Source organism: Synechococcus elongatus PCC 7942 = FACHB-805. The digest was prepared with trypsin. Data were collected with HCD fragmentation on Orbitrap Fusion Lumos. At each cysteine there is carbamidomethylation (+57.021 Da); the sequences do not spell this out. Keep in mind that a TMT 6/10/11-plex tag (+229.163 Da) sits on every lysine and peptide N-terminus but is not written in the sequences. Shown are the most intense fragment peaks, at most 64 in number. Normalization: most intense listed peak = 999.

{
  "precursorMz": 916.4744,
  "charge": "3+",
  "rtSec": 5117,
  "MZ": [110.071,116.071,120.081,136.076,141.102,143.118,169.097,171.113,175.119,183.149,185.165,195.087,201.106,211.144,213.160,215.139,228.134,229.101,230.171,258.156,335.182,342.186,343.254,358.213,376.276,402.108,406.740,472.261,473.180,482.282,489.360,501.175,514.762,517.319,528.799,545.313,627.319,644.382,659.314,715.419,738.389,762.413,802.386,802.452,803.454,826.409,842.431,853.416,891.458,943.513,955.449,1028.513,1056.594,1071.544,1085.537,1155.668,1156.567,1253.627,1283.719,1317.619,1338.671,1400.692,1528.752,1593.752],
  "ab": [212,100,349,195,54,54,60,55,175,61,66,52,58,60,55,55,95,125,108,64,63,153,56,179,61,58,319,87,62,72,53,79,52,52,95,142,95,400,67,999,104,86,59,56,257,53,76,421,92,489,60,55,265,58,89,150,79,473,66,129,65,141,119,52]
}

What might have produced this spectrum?
DSLVAPMLVQFPAGHEYLVEM[Oxidation]R
Reliability: confident, 99%

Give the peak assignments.
715.419 → b5
943.513 → b7
1253.627 → y11-CH4SO
644.382 → b4
120.081 → imm(F)
1056.594 → b8
110.071 → imm(H)
136.076 → imm(Y)
175.119 → y1
342.186 → int PML
1155.668 → b9
545.313 → b3
1400.692 → y12-CH4SO
1317.619 → y11
229.101 → int PM
1528.752 → y13-CH4SO
230.171 → whole tag
627.319 → y11-CH4SO++
228.134 → int VQ
891.458 → y7-CH4SO
1085.537 → y9-CH4SO
472.261 → int MLVQ
762.413 → y6-CH4SO
1156.567 → y10-CH4SO
659.314 → y11++
185.165 → int LV-CO
1283.719 → b10
258.156 → y2-CH4SO
169.097 → int AP
955.449 → y7
201.106 → int PM-CO
213.160 → int LV
1028.513 → y8-CH4SO
171.113 → int VA
143.118 → int VA-CO
141.102 → int AP-CO
826.409 → y6
195.087 → int GH
517.319 → a3